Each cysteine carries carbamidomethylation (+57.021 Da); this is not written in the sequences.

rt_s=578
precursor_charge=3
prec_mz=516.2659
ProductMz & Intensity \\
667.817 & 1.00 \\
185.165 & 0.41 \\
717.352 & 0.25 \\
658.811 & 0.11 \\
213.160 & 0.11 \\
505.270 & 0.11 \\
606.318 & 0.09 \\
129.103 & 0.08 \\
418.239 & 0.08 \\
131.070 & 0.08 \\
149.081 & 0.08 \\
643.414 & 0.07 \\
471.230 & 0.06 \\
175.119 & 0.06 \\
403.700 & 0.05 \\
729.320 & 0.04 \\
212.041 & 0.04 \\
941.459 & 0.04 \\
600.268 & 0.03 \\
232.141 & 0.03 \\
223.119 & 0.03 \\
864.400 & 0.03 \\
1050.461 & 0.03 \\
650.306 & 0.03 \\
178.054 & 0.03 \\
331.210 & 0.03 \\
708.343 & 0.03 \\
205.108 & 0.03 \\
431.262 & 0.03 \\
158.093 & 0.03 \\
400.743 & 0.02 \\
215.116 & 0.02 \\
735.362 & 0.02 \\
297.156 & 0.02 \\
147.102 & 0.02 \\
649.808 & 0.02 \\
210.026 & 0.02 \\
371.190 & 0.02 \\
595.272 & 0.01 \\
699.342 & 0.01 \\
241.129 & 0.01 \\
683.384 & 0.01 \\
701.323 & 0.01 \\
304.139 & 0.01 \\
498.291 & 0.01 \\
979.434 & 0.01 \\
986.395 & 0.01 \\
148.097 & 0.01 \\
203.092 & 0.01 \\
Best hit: LVGARADEETSSVGR
ID confidence: 0.99
Next best: -
Explained intensity: 77%
Bonds covered: 12 of 14
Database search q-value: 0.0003
Protein: 5-azacytidine-induced protein 2 (Azi2, Q9QYP6)
Location: 73-87
Peak assignments:
  158.09 y1-NH3
  175.12 y1
  185.17 a2
  213.16 b2
  215.12 y2-NH3
  232.14 y2
  331.21 y3
  418.24 y4
  471.23 b9++
  505.27 y5
  595.27 y11-NH3++
  606.32 y6
  649.81 b13-NH3++
  650.31 b13-NH3++ iso1
  658.81 y13-H2O++
  667.82 y13++
  683.38 b7
  708.34 y14-H2O++
  717.35 y14++
  735.36 y7
  864.40 y8
  941.46 b9
  979.43 y9
  1050.46 y10

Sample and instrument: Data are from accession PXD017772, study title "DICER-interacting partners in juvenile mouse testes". The material is from Mus musculus. Digestion: trypsin. The instrument was Q Exactive HF-X, and the fragmentation method was HCD.